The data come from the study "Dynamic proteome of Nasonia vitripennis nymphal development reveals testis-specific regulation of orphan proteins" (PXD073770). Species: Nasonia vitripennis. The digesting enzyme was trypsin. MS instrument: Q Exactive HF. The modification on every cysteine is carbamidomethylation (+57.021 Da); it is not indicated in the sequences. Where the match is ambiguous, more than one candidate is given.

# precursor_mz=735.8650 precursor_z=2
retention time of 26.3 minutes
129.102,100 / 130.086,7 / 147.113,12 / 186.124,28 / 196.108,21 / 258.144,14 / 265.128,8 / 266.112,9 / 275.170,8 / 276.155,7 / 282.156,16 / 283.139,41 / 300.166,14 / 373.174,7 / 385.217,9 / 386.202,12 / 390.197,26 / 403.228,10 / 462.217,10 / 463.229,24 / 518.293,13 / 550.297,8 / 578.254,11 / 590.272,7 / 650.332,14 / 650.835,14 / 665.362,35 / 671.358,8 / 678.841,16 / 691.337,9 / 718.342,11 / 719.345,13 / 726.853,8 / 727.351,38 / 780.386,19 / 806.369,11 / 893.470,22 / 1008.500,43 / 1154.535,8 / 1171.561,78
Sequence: NGKYDLDFKNEK (prob. 99%)
Modifications: none
Theoretical neutral mass: 1469.7151 Da
Explained intensity: 83%
Bonds covered: 11 of 11
Measured neutral mass: 1469.715 Da
Order taken from the database: none
Annotated peaks: 129.102 y1-18, 1171.561 y9, 1008.500 y8, 283.139 b3-17, 727.351 prec-17(2+), 665.362 y5, 186.124 int GK, 390.197 y3, 463.229 b4, 893.470 y7, 780.386 y6, 282.156 b3-18, 678.841 y11(2+), 650.835 y10(2+) isotope, 258.144 y2-18, 300.166 b3, 650.332 y10(2+), 518.293 y4, 147.113 y1, 806.369 b7, 578.254 b5, 691.337 b6, 726.853 prec-18(2+), 1154.535 y9-17, 276.155 y2, 373.174 y3-17, 130.086 y1-17